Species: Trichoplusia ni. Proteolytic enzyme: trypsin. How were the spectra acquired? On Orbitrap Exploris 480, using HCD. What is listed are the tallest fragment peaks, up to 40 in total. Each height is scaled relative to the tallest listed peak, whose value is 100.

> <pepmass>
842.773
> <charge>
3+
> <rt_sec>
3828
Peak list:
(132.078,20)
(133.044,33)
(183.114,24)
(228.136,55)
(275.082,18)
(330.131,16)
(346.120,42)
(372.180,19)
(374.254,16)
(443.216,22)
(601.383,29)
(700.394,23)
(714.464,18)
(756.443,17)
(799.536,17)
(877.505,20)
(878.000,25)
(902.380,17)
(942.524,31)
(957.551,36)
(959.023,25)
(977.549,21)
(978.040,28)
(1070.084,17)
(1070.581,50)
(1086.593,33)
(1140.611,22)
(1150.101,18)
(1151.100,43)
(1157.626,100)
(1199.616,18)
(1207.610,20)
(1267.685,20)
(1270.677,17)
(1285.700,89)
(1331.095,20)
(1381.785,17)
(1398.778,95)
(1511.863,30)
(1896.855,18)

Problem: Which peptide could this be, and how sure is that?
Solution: INC[+57.0215]GQAEELIIQAENELNLARK [0.99]

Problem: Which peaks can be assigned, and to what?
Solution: 133.044 (immonium C(cam)), 228.136 (b2), 275.082 (int NC[+57.0215]), 330.131 (int AEE), 346.120 (int C[+57.0215]GQ), 372.180 (int EEL), 374.254 (y3), 443.216 (int AEEL), 601.383 (y5), 714.464 (y6), 756.443 (y13 2+), 877.505 (y15 2+), 878.000 (y15 2+ iso1), 902.380 (b8), 957.551 (y8), 977.549 (y17 2+), 1070.084 (y19 2+), 1086.593 (y9), 1140.611 (y10-NH3), 1150.101 (y20 2+), 1157.626 (y10), 1267.685 (y11-H2O), 1285.700 (y11), 1398.778 (y12), 1511.863 (y13)

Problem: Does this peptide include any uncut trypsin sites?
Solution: Number missed: 1, directly after R21.

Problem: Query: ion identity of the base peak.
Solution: Ion: y10. m/z: 1157.626. Corresponds to the last 10 residues (AENELNLARK), charge 1+.

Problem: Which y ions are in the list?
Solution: y3, y5, y6, y8, y9, y10, y11, y12, y13, y15, y17, y19 and y20.

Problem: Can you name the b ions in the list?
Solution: b2 and b8.